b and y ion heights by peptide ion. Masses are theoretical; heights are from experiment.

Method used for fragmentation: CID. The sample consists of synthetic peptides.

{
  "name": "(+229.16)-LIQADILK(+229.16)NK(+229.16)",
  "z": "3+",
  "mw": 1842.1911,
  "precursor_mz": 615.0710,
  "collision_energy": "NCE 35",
  "ms2": [[343.2543, 0.11, "b1"], [376.2757, 0.04, "y1"], [424.2919, 0.06, "y3^2"], [456.3383, 0.08, "b2"], [480.8340, 0.06, "y4^2"], [490.3187, 0.08, "y2"], [537.3760, 1.00, "y5^2"], [584.3969, 0.05, "b3"], [594.8895, 0.06, "y6^2"], [630.4080, 0.06, "y7^2"], [655.4340, 0.03, "b4"], [677.4471, 0.08, "b8^2"], [694.4373, 0.13, "y8^2"], [734.4686, 0.03, "b9^2"], [750.9793, 0.30, "y9^2"], [770.4610, 0.39, "b5"], [847.5765, 0.04, "y3"], [883.5450, 0.03, "b6"], [960.6606, 0.01, "y4"], [996.6291, 0.02, "b7"]]
}

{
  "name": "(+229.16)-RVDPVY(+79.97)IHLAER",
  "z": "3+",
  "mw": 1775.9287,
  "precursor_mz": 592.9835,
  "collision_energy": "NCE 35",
  "ms2": [[193.6393, 0.05, "b1^2"], [243.1735, 0.02, "b2^2"], [300.6870, 1.00, "b3^2"], [313.1745, 0.01, "y5^2"], [369.7165, 0.02, "y6^2"], [375.1987, 0.03, "y3"], [386.2713, 0.02, "b1"], [398.7476, 0.02, "b5^2"], [485.3397, 0.01, "b2"], [488.2827, 0.04, "y4"], [491.2313, 0.02, "y7^2"], [520.2624, 0.05, "b6^2"], [540.7655, 0.02, "y8^2"], [576.8044, 0.02, "b7^2"], [600.3667, 0.08, "b3"], [625.3416, 0.05, "y5"], [645.3339, 0.04, "b8^2"], [646.8054, 0.01, "y10^2"], [701.8759, 0.03, "b9^2"], [737.3945, 0.02, "b10^2"], [738.4257, 0.04, "y6"], [801.9158, 0.05, "b11^2"], [981.4554, 0.03, "y7"], [1080.5238, 0.02, "y8"], [1177.5765, 0.35, "y9"]]
}

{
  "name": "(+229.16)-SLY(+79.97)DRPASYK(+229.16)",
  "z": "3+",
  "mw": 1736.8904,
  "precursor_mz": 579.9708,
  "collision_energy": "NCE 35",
  "ms2": [[317.2022, 0.03, "b1"], [376.2757, 0.09, "y1"], [397.7341, 0.03, "y5^2"], [430.2863, 0.03, "b2"], [472.7256, 0.45, "b5^2"], [475.7847, 1.00, "y6^2"], [521.2520, 0.01, "b6^2"], [533.2982, 0.01, "y7^2"], [539.3391, 0.13, "y2"], [556.7706, 0.06, "b7^2"], [600.2866, 0.01, "b8^2"], [626.3711, 0.17, "y3"], [654.8130, 0.02, "y8^2"], [673.3160, 0.08, "b3"], [681.8182, 0.04, "b9^2"], [697.4082, 0.07, "y4"], [711.3550, 0.05, "y9^2"], [788.3429, 0.38, "b4"], [794.4610, 0.35, "y5"]]
}

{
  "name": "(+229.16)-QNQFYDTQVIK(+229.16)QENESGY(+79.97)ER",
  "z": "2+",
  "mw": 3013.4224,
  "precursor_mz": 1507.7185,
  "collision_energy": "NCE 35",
  "ms2": [[472.2717, 0.02, "b2"], [600.3303, 0.04, "b3"], [691.2447, 0.07, "y5"], [747.3987, 0.09, "b4"], [910.4620, 0.09, "b5"], [912.5065, 0.02, "b11^2"], [934.3302, 0.09, "y7"], [944.9538, 0.01, "y13^2"], [1025.4890, 1.00, "b6"], [1063.3728, 0.04, "y8"], [1126.5366, 0.05, "b7"], [1134.5228, 0.03, "y16^2"], [1162.5997, 0.02, "b15^2"], [1191.4314, 0.02, "y9"], [1206.1158, 0.06, "b16^2"], [1208.0570, 0.03, "y17^2"], [1234.6266, 0.02, "b17^2"], [1254.5952, 0.12, "b8"], [1272.0863, 0.02, "y18^2"], [1329.1078, 0.05, "y19^2"], [1353.6637, 0.15, "b9"], [1356.1414, 0.02, "b18^2"], [1420.6627, 0.13, "b19^2"], [1466.7477, 0.22, "b10"], [1548.6893, 0.11, "y10"], [1661.7733, 0.08, "y11"], [1760.8418, 0.05, "y12"], [1824.0056, 0.12, "b11"], [1952.0642, 0.08, "b12"], [1989.9480, 0.38, "y14"]]
}

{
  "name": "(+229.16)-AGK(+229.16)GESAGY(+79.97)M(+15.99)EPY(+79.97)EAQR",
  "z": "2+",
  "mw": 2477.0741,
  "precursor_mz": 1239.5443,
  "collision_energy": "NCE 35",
  "ms2": [[374.2146, 0.07, "y3"], [503.2572, 0.06, "y4"], [715.4867, 0.40, "b3"], [745.7566, 0.16, "y11^2"], [746.2869, 0.10, "y5"], [772.5081, 0.18, "b4"], [843.3397, 0.86, "y6"], [853.7939, 0.02, "y13^2"], [901.5507, 1.00, "b5"], [988.5828, 0.26, "b6"], [1052.9407, 0.02, "b14^2"], [1059.6199, 0.56, "b7"], [1060.9336, 0.13, "y15^2"], [1088.4592, 0.12, "b15^2"], [1089.4443, 0.26, "y16^2"], [1116.6414, 0.15, "b8"], [1119.4176, 0.24, "y8"], [1359.6710, 0.22, "b9"], [1362.4473, 0.08, "y9"], [1419.4688, 0.22, "y10"], [1490.5059, 0.09, "y11"], [1506.7064, 0.07, "b10"], [1577.5380, 0.28, "y12"], [1635.7490, 0.55, "b11"], [1706.5806, 0.01, "y13"], [1763.6019, 0.14, "y14"], [1975.8314, 0.02, "b13"]]
}

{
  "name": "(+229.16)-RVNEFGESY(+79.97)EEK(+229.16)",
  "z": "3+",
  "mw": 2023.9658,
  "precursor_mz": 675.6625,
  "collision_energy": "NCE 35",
  "ms2": [[243.1735, 0.01, "b2^2"], [300.1950, 0.07, "b3^2"], [364.7163, 0.27, "b4^2"], [376.2757, 0.25, "y1"], [386.2713, 0.06, "b1"], [438.2505, 0.22, "b5^2"], [439.1989, 0.02, "y4^2"], [466.7612, 0.26, "b6^2"], [482.7149, 0.04, "y5^2"], [485.3397, 0.03, "b2"], [505.3183, 0.27, "y2"], [531.2825, 0.66, "b7^2"], [574.7985, 0.27, "b8^2"], [575.7469, 0.04, "y7^2"], [599.3827, 0.04, "b3"], [634.3609, 0.33, "y3"], [649.2812, 1.00, "y8^2"], [696.3134, 0.05, "b9^2"], [728.4252, 0.05, "b4"], [760.8347, 0.25, "b10^2"], [770.8239, 0.02, "y10^2"], [820.3582, 0.01, "y11^2"], [825.3560, 0.25, "b11^2"], [875.4937, 0.06, "b5"], [877.3906, 0.19, "y4"], [932.5151, 0.03, "b6"], [964.4226, 0.38, "y5"], [1061.5577, 0.06, "b7"], [1148.5897, 0.01, "b8"], [1150.4867, 0.11, "y7"], [1297.5551, 0.07, "y8"], [1391.6194, 0.01, "b9"]]
}

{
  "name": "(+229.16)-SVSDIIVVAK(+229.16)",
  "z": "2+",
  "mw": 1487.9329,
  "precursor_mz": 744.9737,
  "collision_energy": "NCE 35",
  "ms2": [[317.2022, 0.11, "b1"], [376.2757, 0.21, "y1"], [416.2707, 0.08, "b2"], [447.3128, 0.36, "y2"], [503.3027, 0.07, "b3"], [546.3813, 0.39, "y3"], [618.3297, 1.00, "b4"], [645.4497, 0.42, "y4"], [758.5338, 0.30, "y5"], [844.4977, 0.47, "b6"], [871.6178, 0.60, "y6"], [943.5662, 0.43, "b7"], [986.6448, 0.09, "y7"], [1042.6345, 0.30, "b8"], [1073.6768, 0.24, "y8"], [1113.6716, 0.13, "b9"], [1172.7452, 0.09, "y9"]]
}